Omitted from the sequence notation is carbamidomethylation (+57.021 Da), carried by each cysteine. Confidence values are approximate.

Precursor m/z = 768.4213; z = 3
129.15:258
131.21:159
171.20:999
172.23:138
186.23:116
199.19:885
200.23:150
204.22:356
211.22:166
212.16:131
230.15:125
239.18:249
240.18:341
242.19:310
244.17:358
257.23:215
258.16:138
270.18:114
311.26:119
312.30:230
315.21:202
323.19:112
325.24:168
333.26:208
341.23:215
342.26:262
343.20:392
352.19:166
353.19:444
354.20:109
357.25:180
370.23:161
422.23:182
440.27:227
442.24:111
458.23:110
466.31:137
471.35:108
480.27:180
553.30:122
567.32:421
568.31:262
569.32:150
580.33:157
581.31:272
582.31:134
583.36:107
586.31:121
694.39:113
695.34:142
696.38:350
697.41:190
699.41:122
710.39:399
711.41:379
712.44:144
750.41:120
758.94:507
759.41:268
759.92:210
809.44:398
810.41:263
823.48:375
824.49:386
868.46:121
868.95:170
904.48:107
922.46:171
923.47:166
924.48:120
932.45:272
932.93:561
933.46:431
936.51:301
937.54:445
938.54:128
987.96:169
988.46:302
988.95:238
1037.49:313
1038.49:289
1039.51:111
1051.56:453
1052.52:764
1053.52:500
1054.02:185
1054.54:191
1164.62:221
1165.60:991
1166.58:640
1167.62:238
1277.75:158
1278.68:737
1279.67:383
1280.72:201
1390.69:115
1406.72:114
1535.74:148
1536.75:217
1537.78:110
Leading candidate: VVLQGATVEQIKDILESFEGK (very strong, 99%)
PTMs: none; Formula: C103H171N25O34; Error: +0.0 ppm; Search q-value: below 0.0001; From protein: Uncharacterized protein (Tery_3349, Q10Z73); Neutral mass: 2302.242 Da; Residues whose order the peaks leave open: G5-A6, T7-V8, G20-K21
Peaks accounted for: [(129.15, "y1-H2O"), (171.20, "a2"), (199.19, "b2"), (204.22, "y2"), (312.30, "b3"), (315.21, "y3-H2O"), (333.26, "y3"), (440.27, "b4"), (480.27, "y4"), (567.32, "y5"), (696.38, "y6"), (697.41, "y6+i"), (809.44, "y7"), (810.41, "y7+i"), (868.46, "y15^2"), (904.48, "y8-H2O or y16^2"), (922.46, "y8"), (932.93, "y17^2"), (1037.49, "y9"), (1165.60, "y10"), (1166.58, "y10+i"), (1278.68, "y11"), (1279.67, "y11+i"), (1406.72, "y12"), (1535.74, "y13")]

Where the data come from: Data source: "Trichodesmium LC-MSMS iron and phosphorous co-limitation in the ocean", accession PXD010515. The biological material was derived from Trichodesmium erythraeum IMS101. Recorded for this sample: strain: IMS101. Protease: trypsin. Recorded on Orbitrap Fusion. Expect fragment mass errors of up to 0.5 m/z.